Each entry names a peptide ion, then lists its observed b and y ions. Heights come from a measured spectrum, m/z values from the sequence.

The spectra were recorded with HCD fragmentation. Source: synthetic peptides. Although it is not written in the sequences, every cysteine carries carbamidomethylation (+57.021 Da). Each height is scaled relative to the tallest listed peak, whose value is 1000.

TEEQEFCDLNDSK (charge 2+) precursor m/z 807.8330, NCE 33
BEGIN PEAKS
147.113|80 = y1
231.098|1000 = b2
234.145|400 = y2
349.172|230 = y3
360.140|290 = b3
463.215|470 = y4
488.199|120 = b4
499.716|30 = y8²⁺
576.299|370 = y5
617.241|110 = b5
691.326|360 = y6
764.310|20 = b6
851.356|520 = y7
998.425|570 = y8
1127.467|380 = y9
1255.526|90 = y10
1384.568|130 = y11
END PEAKS

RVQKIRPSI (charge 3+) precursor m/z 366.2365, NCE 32
BEGIN PEAKS
132.102|180 = y1
219.134|90 = y2
256.177|740 = b2
313.211|150 = b5²⁺
316.187|230 = y3
357.237|40 = y6²⁺
384.235|430 = b3
391.261|180 = b6²⁺
439.788|60 = b7²⁺
472.288|950 = y4
483.304|160 = b8²⁺
512.330|330 = b4
585.372|1000 = y5
625.414|50 = b5
713.467|280 = y6
END PEAKS

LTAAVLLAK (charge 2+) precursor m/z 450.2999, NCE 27
BEGIN PEAKS
147.113|20 = y1
215.139|310 = b2
218.150|50 = y2
286.176|20 = b3
331.234|80 = y3
357.213|20 = b4
393.758|30 = y8²⁺
444.318|100 = y4
456.282|30 = b5
543.386|120 = y5
569.366|20 = b6
614.424|250 = y6
685.461|1000 = y7
786.508|410 = y8
END PEAKS

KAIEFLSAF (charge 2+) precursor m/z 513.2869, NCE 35
BEGIN PEAKS
166.086|1000 = y1
200.139|20 = b2
237.123|240 = y2
313.223|60 = b3
324.155|30 = y3
395.229|20 = b7²⁺
442.266|60 = b4
589.334|190 = b5
702.419|100 = b6
789.451|100 = b7
860.488|100 = b8
END PEAKS

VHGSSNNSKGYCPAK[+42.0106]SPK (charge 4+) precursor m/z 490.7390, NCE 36
BEGIN PEAKS
147.113|120 = y1
237.135|760 = b2
244.166|610 = y2
294.156|130 = b3
331.198|360 = y3
335.200|360 = y6²⁺
381.188|30 = b4
468.220|70 = b5
484.731|90 = b10²⁺
501.303|690 = y4
566.263|220 = b11²⁺
572.340|420 = y5
575.274|150 = y16³⁺
582.263|130 = b6
646.278|30 = b12²⁺
669.393|1000 = y6
696.306|130 = b7
783.338|170 = b8
1049.508|30 = y9
END PEAKS

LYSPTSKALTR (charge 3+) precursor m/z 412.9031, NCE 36
BEGIN PEAKS
175.119|300 = y1
276.167|120 = y2
277.155|70 = b2
294.695|60 = y5²⁺
388.735|180 = y7²⁺
389.251|260 = y3
437.261|570 = y8²⁺
460.288|820 = y4
480.777|210 = y9²⁺
481.271|110 = b9²⁺
588.383|360 = y5
675.415|1000 = y6
776.462|890 = y7
873.515|430 = y8
960.547|40 = y9
961.535|20 = b9
END PEAKS

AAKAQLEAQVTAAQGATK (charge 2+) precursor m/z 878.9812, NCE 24
BEGIN PEAKS
248.160|200 = y2
271.176|150 = b3
342.214|400 = b4
376.219|200 = y4
470.272|350 = b5
504.278|150 = y5
575.315|300 = y6
583.356|550 = b6
646.352|250 = y7
712.399|400 = b7
747.400|800 = y8
783.436|250 = b8
805.928|200 = b17²⁺
807.944|1000 = y16²⁺
843.463|100 = y17²⁺
846.468|500 = y9
911.495|300 = b9
974.527|450 = y10
1010.563|400 = b10
1045.564|850 = y11
1111.611|150 = b11
1174.606|1000 = y12
1182.648|100 = b12
1253.685|150 = b13
1287.690|600 = y13
1381.743|150 = b14
1415.749|500 = y14
1486.786|650 = y15
1509.802|150 = b16
END PEAKS

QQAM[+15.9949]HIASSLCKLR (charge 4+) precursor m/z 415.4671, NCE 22
BEGIN PEAKS
175.119|24 = y1
288.203|48 = y2
288.668|48 = y4²⁺
306.632|24 = b5²⁺
349.871|24 = y9³⁺
363.174|24 = b6²⁺
388.726|48 = y6²⁺
395.557|143 = y10³⁺
416.298|95 = y3
432.242|190 = y7²⁺
444.569|286 = y11³⁺
467.761|571 = y8²⁺
468.248|1000 = y12³⁺
510.934|48 = y13³⁺
524.303|190 = y9²⁺
542.266|48 = b10²⁺
576.329|119 = y4
592.832|143 = y10²⁺
612.256|48 = b5
END PEAKS

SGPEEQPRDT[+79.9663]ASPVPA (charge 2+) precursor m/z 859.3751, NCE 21
BEGIN PEAKS
187.108|1000 = y2
371.156|20 = b4
383.229|140 = y4
470.261|40 = y5
500.199|40 = b5
628.257|80 = b6
668.264|40 = b12²⁺
716.791|40 = b13²⁺
766.325|800 = b14²⁺
787.348|70 = y14²⁺
814.851|50 = b15²⁺
996.438|20 = b9
1090.493|130 = y10
1218.551|30 = y11
1248.489|50 = b11
1335.521|160 = b12
1347.594|20 = y12
1531.642|600 = b14
END PEAKS

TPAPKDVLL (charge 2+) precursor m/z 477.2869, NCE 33
BEGIN PEAKS
132.102|740 = y1
199.108|550 = b2
245.186|360 = y2
270.145|320 = b3
305.663|50 = b6²⁺
342.718|60 = y6²⁺
355.198|80 = b7²⁺
411.740|30 = b8²⁺
426.763|220 = y8²⁺
495.293|40 = b5
587.376|80 = y5
610.320|270 = b6
684.429|680 = y6
709.388|1000 = b7
755.466|280 = y7
822.472|300 = b8
852.519|40 = y8
END PEAKS

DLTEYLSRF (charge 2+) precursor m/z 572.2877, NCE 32
BEGIN PEAKS
166.086|200 = y1
229.118|360 = b2
322.187|60 = y2
330.166|120 = b3
409.219|310 = y3
459.209|30 = b4
489.748|30 = b8²⁺
522.303|410 = y4
685.367|1000 = y5
814.409|630 = y6
915.457|960 = y7
978.489|50 = b8
END PEAKS

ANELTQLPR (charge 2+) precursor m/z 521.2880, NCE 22
BEGIN PEAKS
175.119|20 = y1
186.087|380 = b2
272.172|460 = y2
307.685|10 = y5²⁺
315.130|450 = b3
385.256|220 = y3
428.214|210 = b4
428.748|70 = y7²⁺
485.769|110 = y8²⁺
513.314|320 = y4
529.262|70 = b5
614.362|1000 = y5
657.320|50 = b6
727.446|560 = y6
770.404|130 = b7
856.489|490 = y7
END PEAKS

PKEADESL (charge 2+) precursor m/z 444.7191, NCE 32
BEGIN PEAKS
132.102|1000 = y1
219.134|640 = y2
226.155|320 = b2
271.134|70 = b5²⁺
355.198|140 = b3
379.172|100 = b7²⁺
426.235|140 = b4
541.262|270 = b5
670.304|260 = b6
757.336|390 = b7
791.378|90 = y7
END PEAKS